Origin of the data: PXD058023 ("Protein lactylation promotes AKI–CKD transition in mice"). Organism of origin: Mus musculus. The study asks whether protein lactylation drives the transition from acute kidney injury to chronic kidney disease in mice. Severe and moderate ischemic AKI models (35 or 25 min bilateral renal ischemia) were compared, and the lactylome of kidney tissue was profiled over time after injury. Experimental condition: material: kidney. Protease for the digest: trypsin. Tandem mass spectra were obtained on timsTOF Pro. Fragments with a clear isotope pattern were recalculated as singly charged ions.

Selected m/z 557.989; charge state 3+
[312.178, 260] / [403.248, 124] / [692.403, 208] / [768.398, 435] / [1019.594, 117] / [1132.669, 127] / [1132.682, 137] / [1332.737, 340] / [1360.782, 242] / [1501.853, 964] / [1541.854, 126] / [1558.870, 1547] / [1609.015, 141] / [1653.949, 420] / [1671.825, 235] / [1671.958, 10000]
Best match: LGGIK(+86.04)HLVDLLDHR
Est. probability: 75%
Alternative assignments: nothing close
Precursor neutral mass: 1670.945 Da
Peak labels: 1671.96 [precursor]; 1558.87 [y_13]; 1501.85 [y_12]; 768.40 [y_6]; 312.18 [y_2]; 1360.78 [b_12]; 692.40 [b_6]; 1132.67 [b_10]; 1541.85 [y_13-NH3]; 403.25 [b_7^2]; 1019.59 [b_9]